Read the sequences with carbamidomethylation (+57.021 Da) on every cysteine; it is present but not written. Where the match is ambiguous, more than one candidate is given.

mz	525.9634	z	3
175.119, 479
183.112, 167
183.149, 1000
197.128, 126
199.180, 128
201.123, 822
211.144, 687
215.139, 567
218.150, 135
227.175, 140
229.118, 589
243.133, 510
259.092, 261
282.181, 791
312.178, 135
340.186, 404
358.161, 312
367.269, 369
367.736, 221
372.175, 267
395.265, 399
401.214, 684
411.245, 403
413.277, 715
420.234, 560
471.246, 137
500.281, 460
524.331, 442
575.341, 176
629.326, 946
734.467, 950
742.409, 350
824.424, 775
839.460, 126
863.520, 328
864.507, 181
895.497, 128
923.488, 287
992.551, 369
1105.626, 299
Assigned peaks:
- y(1)+, 175.119
- y(2)+, 312.178
- y(3)+, 411.245
- y(4)+, 524.331
- y(6)+, 734.467
- y(6)++, 367.736
- y(8)+, 992.551
- y(9)+, 1105.626
- b(2)+, 229.118
- b(3)+, 358.161
- b(4)+, 471.246
- a(2)+, 201.123
- EPL internal, 340.186
- EEI internal, 372.175
Call: VEEILEEPLIVHR
Posterior probability: 0.99
Modifications: none
Calculated mass: 1574.8668 Da
Mass error: +1.0 ppm
Explained intensity: 35%
Taxon: Aquifex aeolicus
Neutral mass: 1574.868 Da

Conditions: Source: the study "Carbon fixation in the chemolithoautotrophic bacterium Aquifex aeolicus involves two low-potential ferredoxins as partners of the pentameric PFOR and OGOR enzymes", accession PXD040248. Origin (species): Aquifex aeolicus. Conditions of this sample: strain: VF5; material: cells; medium: SME mineral medium with thiosulfate under H2/CO2; time: late exponential phase; extract: total protein extract (5% SDS), S-Trap digestion. The protease used was trypsin. These are HCD spectra acquired on Q Exactive.